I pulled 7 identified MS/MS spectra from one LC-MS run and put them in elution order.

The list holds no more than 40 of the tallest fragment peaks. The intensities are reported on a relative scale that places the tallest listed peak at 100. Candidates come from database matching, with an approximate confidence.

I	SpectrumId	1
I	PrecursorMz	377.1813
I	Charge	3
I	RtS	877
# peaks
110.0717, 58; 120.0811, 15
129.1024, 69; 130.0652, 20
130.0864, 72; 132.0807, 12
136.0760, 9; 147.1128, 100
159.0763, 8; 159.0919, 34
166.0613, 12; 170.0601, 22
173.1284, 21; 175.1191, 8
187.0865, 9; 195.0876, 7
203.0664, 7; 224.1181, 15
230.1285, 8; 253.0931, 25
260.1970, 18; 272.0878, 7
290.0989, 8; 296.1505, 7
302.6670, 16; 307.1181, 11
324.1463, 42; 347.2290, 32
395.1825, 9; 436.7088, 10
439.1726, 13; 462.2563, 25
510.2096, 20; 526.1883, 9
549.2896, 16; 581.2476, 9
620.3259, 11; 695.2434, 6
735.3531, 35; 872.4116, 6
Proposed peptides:
#1 AWHDASDSIK - confident
Matched intensity: 77%
Bonds covered: 8 of 9
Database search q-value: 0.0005
Peak annotations:
y1	147.11
y2	260.20
y3	347.23
y4	462.26
y5	549.29
y6	620.33
y7	735.35
y8	872.41
y8++	436.71
b3	395.18
b4	510.21
b5	581.25
y1-H2O	129.10
y1-NH3	130.09
a2	230.13
internal AS	159.08
internal SD	203.07
internal HD	253.09
internal SDS-H2O	272.09
internal SDS	290.10
internal WH-CO	296.15
internal WH	324.15
internal WHD	439.17
imm(H)	110.07
imm(W)	159.09

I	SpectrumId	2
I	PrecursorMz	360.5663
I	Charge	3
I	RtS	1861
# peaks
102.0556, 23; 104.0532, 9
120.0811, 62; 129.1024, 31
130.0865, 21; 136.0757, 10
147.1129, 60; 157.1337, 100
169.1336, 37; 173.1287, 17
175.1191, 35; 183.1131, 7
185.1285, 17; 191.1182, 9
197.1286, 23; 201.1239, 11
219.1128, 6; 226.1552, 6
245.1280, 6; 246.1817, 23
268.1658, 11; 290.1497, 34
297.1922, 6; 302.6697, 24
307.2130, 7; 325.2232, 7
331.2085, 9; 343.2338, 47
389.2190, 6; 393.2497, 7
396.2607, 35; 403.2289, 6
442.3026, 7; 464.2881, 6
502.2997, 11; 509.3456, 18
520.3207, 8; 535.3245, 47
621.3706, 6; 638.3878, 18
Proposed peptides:
#1 KPVAIEVPVK - confident
Matched intensity: 38%
Bonds covered: 8 of 9
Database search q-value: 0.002
Peak annotations:
y1	147.11
y2	246.18
y3	343.23
y4	442.30
b2	226.16
b3	325.22
b4	396.26
b5	509.35
b6	638.39
y1-H2O	129.10
y1-NH3	130.09
b3-H2O	307.21
internal PVA	268.17
imm(E)	102.06

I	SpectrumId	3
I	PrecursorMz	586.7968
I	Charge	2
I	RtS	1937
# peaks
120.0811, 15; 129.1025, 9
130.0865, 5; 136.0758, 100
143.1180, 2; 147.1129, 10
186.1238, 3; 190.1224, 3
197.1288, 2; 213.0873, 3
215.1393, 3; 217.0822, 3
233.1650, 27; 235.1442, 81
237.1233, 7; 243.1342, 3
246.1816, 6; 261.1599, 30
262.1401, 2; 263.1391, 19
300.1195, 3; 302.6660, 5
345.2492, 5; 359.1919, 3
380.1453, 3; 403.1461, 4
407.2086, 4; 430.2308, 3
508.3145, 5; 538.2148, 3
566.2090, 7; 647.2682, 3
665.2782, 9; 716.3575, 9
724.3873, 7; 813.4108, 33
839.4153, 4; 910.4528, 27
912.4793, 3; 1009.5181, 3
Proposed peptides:
#1 YVADTDYVVK - confident
Matched intensity: 64%
Bonds covered: 8 of 9
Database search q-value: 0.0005
Peak annotations:
y1	147.11
y2	246.18
y3	345.25
y4	508.31
y6	724.39
y7	839.42
y8	910.45
y9	1009.52
b2	263.14
b6	665.28
y1-H2O	129.10
y1-NH3	130.09
b6-H2O	647.27
a2	235.14
internal DT	217.08
internal TDY	380.15
internal ADTD	403.15
imm(Y)	136.08

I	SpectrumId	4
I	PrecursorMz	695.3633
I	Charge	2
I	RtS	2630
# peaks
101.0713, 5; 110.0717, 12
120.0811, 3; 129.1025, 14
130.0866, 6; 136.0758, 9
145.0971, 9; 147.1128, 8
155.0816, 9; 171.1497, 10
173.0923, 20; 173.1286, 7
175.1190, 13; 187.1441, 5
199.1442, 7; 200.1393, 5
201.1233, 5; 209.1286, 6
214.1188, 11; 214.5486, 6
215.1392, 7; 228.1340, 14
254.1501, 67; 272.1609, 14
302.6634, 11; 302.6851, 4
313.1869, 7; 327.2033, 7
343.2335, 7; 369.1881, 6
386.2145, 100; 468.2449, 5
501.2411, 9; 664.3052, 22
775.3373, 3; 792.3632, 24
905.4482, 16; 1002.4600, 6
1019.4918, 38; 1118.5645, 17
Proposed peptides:
#1 ATVVNLQYDPNR - confident
Matched intensity: 84%
Bonds covered: 9 of 11
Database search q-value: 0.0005
Peak annotations:
y1	175.12
y3	386.21
y4	501.24
y5	664.31
y6	792.36
y7	905.45
y8	1019.49
y9	1118.56
b2	173.09
b3	272.16
y3-NH3	369.19
y6-NH3	775.34
y8-NH3	1002.46
b2-H2O	155.08
b3-H2O	254.15
b5-NH3	468.24
a2	145.10
internal VV-CO	171.15
internal TV-CO	173.13
internal VV	199.14
internal NL-CO	200.14
internal TV	201.12
internal VN	214.12
internal NL	228.13
internal VVN	313.19
internal VNL	327.20
imm(Q)	101.07
imm(Y)	136.08

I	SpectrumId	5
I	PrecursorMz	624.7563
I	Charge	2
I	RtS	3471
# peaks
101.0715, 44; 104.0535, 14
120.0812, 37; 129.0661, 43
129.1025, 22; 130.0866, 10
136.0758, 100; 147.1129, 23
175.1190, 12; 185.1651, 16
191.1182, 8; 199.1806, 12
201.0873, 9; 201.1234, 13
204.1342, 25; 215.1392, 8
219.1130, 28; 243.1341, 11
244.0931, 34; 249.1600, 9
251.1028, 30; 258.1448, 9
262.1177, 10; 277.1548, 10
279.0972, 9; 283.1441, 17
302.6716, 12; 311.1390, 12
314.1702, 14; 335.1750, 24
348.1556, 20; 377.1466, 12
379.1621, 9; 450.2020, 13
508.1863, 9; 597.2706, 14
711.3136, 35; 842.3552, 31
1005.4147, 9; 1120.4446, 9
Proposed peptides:
#1 GADYMNFDMGK - confident
Matched intensity: 71%
Bonds covered: 9 of 10
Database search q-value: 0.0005
Peak annotations:
y1	147.11
y2	204.13
y3	335.18
y4	450.20
y5	597.27
y6	711.31
y7	842.36
y8	1005.41
y9	1120.44
b2	129.07
b3	244.09
y1-H2O	129.10
y1-NH3	130.09
a2	101.07
internal DY-CO	251.10
internal NF	262.12
internal DY	279.10
internal NFD	377.15
internal MNFD	508.19
imm(M)	104.05
imm(F)	120.08
imm(Y)	136.08

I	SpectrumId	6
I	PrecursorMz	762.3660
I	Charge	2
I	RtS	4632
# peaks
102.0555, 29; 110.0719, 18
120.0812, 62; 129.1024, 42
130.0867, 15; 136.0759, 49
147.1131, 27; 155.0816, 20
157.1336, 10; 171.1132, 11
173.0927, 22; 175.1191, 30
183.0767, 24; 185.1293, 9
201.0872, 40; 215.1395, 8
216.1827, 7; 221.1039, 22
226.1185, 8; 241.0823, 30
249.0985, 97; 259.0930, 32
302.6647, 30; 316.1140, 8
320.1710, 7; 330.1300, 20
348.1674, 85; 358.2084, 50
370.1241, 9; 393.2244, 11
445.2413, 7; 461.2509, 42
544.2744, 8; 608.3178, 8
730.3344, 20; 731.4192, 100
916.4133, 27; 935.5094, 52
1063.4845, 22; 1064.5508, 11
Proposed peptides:
#1 [Gln->pyro-Glu]-QHVLFWADGEPNK - probable
Matched intensity: 51%
Bonds covered: 8 of 12
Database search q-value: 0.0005
Peak annotations:
y1	147.11
y3	358.21
y5	544.27
y7	730.33
y8	916.41
y9	1063.48
b2	249.10
b3	348.17
b4	461.25
b5	608.32
y1-H2O	129.10
y1-NH3	130.09
a2	221.10
a3	320.17
imm(E)	102.06
imm(H)	110.07
imm(F)	120.08

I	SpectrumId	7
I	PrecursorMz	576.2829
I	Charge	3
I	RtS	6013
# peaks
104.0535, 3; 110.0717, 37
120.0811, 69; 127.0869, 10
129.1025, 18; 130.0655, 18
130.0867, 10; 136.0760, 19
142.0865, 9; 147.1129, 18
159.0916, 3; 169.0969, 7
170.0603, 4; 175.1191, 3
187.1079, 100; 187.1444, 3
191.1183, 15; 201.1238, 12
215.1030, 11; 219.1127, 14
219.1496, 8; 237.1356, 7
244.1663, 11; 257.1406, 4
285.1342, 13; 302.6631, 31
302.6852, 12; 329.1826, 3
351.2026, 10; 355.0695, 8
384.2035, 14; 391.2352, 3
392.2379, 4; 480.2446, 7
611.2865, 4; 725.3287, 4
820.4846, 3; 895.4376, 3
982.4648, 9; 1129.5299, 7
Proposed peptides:
#1 DVFVHFSGLNMEGFK - confident
Matched intensity: 64%
Bonds covered: 9 of 14
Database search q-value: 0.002
Peak annotations:
y1	147.11
y3	351.20
y4	480.24
y5	611.29
y6	725.33
y8	895.44
y9	982.46
y10	1129.53
b2	215.10
y1-H2O	129.10
y1-NH3	130.09
a2	187.11
internal VH	237.14
internal HF-CO	257.14
internal HF	285.13
internal FVH	384.20
imm(M)	104.05
imm(H)	110.07
imm(F)	120.08

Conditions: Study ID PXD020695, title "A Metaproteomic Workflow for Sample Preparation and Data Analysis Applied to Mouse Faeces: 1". Methodological study of metaproteomics on mouse faeces, assessing sample preparation (with or without low speed centrifugation to remove debris) and data analysis strategies such as metagenome-derived versus single-organism databases and one- versus two-step searches. Metaproteome results are compared with metagenome taxonomy and function. The sample: organism: mouse gut metagenome; material: faeces. Enzymatic digestion was performed using trypsin. For these measurements the instrument was Q Exactive HF and fragmentation was done by HCD.